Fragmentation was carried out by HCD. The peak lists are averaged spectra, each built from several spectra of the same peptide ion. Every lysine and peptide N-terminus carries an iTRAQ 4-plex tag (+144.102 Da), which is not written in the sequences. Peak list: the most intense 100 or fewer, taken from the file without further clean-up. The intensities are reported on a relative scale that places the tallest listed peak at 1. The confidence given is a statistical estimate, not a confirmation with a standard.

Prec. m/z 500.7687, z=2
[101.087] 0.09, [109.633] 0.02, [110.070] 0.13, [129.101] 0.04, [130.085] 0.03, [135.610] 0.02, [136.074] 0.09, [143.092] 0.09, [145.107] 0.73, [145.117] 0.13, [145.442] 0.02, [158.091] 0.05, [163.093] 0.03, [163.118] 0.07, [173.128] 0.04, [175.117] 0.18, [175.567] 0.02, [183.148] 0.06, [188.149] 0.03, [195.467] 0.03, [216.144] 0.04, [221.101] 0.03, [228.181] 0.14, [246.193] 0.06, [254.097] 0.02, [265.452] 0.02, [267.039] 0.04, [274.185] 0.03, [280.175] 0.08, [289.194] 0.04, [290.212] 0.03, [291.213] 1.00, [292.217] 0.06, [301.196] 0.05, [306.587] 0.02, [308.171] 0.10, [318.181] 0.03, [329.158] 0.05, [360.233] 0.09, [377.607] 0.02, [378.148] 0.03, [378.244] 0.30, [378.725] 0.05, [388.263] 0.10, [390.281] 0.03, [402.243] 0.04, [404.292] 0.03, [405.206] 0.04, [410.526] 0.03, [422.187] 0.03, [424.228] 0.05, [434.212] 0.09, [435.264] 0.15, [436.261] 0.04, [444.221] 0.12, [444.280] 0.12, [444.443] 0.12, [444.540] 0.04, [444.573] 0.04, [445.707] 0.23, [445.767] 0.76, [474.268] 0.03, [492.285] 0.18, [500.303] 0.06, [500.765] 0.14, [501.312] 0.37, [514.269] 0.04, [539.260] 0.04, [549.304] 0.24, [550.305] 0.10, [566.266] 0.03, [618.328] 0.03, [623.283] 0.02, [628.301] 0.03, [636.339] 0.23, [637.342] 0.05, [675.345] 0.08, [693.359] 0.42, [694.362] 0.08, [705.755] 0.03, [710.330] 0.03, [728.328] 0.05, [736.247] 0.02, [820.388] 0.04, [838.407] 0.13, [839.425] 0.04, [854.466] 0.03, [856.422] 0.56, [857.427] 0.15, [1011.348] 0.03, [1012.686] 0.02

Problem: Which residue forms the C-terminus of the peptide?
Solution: K, lysine.

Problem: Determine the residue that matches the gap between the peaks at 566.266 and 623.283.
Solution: Gap 57.017: glycine (G), residue mass 57.021.

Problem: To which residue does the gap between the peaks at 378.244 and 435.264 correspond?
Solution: Taking the difference yields 57.020, in agreement with glycine (G), residue mass 57.021.

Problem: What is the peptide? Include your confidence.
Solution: YGSGGGSK - 0.99

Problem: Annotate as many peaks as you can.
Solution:
m/z 291.213: y1
m/z 378.244: y2
m/z 435.264: y3
m/z 492.285: y4
m/z 549.304: y5
m/z 636.339: y6
m/z 693.359: y7
m/z 308.171: b1
m/z 566.266: b5
m/z 623.283: b6
m/z 274.185: y1-NH3
m/z 360.233: y2-H2O
m/z 474.268: y4-H2O
m/z 618.328: y6-H2O
m/z 675.345: y7-H2O
m/z 434.212: b3-H2O
m/z 280.175: a1
m/z 424.228: a3
m/z 500.765: precursor 2+
m/z 136.074: immonium Y
m/z 145.107: tag ion
m/z 292.217: y1 isotope
m/z 436.261: y3 isotope
m/z 550.305: y5 isotope
m/z 637.342: y6 isotope
m/z 694.362: y7 isotope